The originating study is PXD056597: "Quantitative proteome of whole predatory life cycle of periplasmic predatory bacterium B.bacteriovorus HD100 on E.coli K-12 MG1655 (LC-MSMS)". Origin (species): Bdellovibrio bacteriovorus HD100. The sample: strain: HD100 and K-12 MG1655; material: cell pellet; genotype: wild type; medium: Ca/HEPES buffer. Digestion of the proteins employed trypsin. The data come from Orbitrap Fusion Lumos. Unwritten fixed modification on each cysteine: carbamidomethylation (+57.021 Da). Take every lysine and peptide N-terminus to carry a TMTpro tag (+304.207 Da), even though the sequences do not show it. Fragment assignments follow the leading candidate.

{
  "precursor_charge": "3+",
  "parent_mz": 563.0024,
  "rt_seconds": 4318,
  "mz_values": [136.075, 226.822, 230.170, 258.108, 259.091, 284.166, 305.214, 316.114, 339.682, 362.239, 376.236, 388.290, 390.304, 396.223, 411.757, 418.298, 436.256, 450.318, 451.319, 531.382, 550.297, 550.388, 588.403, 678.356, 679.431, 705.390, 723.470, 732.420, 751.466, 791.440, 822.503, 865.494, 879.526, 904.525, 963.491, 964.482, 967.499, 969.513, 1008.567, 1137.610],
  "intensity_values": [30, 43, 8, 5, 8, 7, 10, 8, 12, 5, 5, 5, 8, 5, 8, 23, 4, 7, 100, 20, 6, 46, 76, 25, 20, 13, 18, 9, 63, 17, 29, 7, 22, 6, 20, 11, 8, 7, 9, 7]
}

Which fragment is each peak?
451.319  y1
550.388  y2
679.431  y3
865.494  y5
550.297  y7++
418.298  b1
531.382  b2
588.403  b3
751.466  b4
822.503  b5
879.526  b6
1008.567  b7
1137.610  b8
791.440  y4-NH3
396.223  y4-NH3++
390.304  a1
723.470  a4
258.108  internal AGE
259.091  internal EE
316.114  internal GEE
136.075  immonium Y
305.214  whole tag

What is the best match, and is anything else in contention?
1) LLGYAGEEVK [99%]

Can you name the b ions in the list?
b1, b2, b3, b4, b5, b6, b7 and b8.